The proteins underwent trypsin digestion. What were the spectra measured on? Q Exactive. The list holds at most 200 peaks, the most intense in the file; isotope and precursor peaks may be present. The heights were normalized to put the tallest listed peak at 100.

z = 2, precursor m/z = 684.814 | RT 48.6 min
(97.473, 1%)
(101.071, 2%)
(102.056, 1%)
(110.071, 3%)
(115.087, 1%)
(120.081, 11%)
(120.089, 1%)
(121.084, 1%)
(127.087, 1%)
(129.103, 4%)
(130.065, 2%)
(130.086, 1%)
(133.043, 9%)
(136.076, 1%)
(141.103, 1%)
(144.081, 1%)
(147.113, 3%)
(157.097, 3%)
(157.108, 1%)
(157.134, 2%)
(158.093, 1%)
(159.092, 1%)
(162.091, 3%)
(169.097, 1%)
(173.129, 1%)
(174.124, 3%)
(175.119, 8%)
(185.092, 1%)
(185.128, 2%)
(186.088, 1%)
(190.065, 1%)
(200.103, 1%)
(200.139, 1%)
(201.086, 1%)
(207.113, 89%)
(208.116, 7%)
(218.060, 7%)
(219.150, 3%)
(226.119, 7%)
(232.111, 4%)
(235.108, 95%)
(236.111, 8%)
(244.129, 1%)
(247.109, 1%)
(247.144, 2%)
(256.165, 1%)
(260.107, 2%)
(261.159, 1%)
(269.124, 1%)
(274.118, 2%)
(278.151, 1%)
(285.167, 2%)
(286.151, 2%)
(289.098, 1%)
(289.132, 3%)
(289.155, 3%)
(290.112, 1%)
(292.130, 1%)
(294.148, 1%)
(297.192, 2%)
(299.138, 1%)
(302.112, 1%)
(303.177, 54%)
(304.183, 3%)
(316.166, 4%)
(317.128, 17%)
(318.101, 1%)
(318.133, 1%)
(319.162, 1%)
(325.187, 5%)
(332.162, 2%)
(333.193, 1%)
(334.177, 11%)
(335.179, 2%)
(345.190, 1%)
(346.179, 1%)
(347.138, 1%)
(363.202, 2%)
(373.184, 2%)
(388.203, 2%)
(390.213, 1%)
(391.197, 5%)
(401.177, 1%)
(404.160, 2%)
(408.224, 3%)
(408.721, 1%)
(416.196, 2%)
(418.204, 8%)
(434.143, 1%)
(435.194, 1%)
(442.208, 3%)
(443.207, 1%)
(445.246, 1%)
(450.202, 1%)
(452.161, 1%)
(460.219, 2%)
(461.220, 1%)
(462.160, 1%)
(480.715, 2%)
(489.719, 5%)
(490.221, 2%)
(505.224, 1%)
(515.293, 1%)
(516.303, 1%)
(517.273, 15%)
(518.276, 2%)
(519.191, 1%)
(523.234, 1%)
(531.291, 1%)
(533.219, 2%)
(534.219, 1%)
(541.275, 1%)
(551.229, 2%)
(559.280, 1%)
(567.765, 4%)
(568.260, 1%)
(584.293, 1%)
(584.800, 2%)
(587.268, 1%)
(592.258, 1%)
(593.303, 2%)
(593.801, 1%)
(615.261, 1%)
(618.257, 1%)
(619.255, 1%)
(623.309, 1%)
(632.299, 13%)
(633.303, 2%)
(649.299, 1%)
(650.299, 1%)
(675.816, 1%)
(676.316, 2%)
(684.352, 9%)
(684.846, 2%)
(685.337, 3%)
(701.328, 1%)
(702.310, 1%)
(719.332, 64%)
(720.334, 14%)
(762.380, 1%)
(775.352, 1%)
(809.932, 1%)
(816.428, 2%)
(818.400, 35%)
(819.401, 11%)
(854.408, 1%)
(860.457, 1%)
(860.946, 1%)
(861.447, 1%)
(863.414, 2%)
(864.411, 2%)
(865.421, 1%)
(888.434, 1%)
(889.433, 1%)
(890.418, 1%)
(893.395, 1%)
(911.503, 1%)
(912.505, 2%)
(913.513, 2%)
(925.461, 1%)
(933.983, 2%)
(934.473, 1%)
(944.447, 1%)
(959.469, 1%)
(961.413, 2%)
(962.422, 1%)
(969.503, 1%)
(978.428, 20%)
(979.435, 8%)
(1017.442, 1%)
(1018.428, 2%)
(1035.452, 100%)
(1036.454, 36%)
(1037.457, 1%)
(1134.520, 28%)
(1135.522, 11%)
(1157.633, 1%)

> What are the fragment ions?
175.119 = y1 +R, 303.177 = y2 +Q, 418.204 = y3 +D, 517.273 = y4 +V, 632.299 = y5 +D, 719.332 = y6 +S, 818.400 = y7 +V, 978.428 = y8 +C[Carbamidomethyl], 489.719 = y8++, 1035.452 = y9 +G, 1134.520 = y10 +V, 567.765 = y10++, 235.108 = b2 +SF, 334.177 = b3 +V, 391.197 = b4 +G, 551.229 = b5 +C[Carbamidomethyl], 157.108 = y1-H2O, 158.093 = y1-NH3, 285.167 = y2-H2O, 286.151 = y2-NH3, 401.177 = y3-NH3, 702.310 = y6-NH3, 480.715 = y8-H2O++, 1017.442 = y9-H2O, 1018.428 = y9-NH3, 316.166 = b3-H2O, 373.184 = b4-H2O, 533.219 = b5-H2O, 207.113 = a2, 363.202 = a4, 523.234 = a5, 129.103 = int(VG-CO), 157.097 = int(VG), 190.065 = int(GC[Carbamidomethyl]-CO), 218.060 = int(GC[Carbamidomethyl]), 219.150 = int(FV-CO), 232.111 = int(C[Carbamidomethyl]V-CO), 247.144 = int(FV), 260.107 = int(C[Carbamidomethyl]V), 317.128 = int(VGC[Carbamidomethyl]), 347.138 = int(C[Carbamidomethyl]VS), 404.160 = int(GC[Carbamidomethyl]VS), 416.196 = int(VGC[Carbamidomethyl]V), 101.071 = immonium Q, 120.081 = immonium F, 133.043 = immonium C(cam), 121.084 = immonium F isotope, 208.116 = a2 isotope, 236.111 = b2 isotope, 304.183 = y2 isotope, 318.133 = int(VGC[Carbamidomethyl]) isotope, 335.179 = b3 isotope, 490.221 = y8++ isotope, 518.276 = y4 isotope, 534.219 = b5-H2O isotope, 633.303 = y5 isotope, 720.334 = y6 isotope, 819.401 = y7 isotope, 979.435 = y8 isotope, 1036.454 = y9 isotope, 1037.457 = y9 2nd isotope, 1135.522 = y10 isotope

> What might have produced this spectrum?
SFVGC[Carbamidomethyl]VSDVDQR, very high

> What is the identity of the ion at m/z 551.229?
At m/z 551.229 the ion is b5, which denotes the first 5 residues (SFVGC), charge 1+.

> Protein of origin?
Pyrophosphate--fructose 6-phosphate 1-phosphotransferase (pfp, A0A9W6GS06, Methylocystis echinoides), residues 301 to 312 (shared; other genes: 1).